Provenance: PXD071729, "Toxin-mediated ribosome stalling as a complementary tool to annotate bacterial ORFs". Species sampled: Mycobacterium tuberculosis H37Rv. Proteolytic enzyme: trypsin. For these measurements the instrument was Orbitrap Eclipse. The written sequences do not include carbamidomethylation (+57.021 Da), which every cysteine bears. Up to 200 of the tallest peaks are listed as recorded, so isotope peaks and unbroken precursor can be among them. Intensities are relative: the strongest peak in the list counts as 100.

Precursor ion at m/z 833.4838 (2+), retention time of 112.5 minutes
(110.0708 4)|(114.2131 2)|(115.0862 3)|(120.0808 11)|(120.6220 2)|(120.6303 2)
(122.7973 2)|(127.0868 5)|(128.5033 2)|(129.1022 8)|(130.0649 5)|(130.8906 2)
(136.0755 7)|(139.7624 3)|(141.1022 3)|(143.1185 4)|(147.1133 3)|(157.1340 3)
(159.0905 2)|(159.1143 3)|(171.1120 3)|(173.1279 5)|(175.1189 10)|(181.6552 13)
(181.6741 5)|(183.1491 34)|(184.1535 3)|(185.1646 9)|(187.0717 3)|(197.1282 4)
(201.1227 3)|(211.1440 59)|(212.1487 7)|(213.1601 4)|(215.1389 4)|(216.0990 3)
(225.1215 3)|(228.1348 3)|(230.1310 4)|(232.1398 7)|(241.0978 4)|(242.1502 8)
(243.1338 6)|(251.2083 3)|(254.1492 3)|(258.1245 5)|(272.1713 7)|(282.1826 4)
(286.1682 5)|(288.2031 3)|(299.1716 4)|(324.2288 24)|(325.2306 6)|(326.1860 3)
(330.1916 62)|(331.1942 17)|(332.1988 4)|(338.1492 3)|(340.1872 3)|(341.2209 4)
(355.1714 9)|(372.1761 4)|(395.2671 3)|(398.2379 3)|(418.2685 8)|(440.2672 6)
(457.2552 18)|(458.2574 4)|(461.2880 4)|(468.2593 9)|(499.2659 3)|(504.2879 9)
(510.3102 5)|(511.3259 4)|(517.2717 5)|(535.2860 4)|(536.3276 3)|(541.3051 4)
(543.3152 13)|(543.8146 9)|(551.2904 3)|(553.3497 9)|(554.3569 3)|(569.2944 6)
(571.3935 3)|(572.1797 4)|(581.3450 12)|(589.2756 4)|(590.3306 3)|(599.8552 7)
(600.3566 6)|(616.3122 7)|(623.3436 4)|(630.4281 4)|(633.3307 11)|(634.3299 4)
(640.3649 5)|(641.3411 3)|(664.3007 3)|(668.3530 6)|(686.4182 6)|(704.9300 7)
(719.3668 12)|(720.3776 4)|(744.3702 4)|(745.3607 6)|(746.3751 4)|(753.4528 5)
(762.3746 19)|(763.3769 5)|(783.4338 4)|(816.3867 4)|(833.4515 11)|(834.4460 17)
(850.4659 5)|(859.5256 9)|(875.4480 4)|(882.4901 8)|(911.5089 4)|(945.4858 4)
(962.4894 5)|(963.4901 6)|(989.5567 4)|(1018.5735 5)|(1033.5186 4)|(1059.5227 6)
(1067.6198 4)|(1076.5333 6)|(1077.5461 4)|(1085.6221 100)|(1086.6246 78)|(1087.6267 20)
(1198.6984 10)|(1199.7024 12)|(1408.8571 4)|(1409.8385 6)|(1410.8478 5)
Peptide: WAPLLPEGATLVSLAK
Assignment confidence: 0.99
Alternative assignments: none found
Modifications: none
Molecular formula: C79H128N18O21
Precursor error: +1.7 ppm
Share of listed intensity explained: 38%
Cleavages seen: 8 of 15
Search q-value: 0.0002
Source protein: Glycerol-3-phosphate dehydrogenase [NAD(P)+] 2 (gpsA2, P9WN77)
Residues: 95-110
Species: Mycobacterium tuberculosis
Measured neutral mass: 1664.953 Da
Peak labels: 147.1133: y1 | 418.2685: y4 | 630.4281: y6 | 859.5256: y9 | 1085.6221: y11 | 543.3152: y11^2+ | 1198.6984: y12 | 599.8552: y12^2+ | 1408.8571: y14 | 704.9300: y14^2+ | 258.1245: b2 | 355.1714: b3 | 468.2593: b4 | 581.3450: b5 | 129.1022: y1-18 | 201.1227: y2-17 | 1067.6198: y11-18 | 230.1310: a2 | 440.2672: a4 | 553.3497: a5 | 282.1826: int. APL | 324.2288: int. PLL | 340.1872: int. LPE | 395.2671: int. APLL | 569.2944: int. PEGATL | 159.0905: imm(W) | 325.2306: int. PLL iso1 | 543.8146: y11^2+ iso1 | 554.3569: a5 iso1 | 600.3566: y12^2+ iso1 | 1086.6246: y11 iso1 | 1087.6267: y11 iso2 | 1199.7024: y12 iso1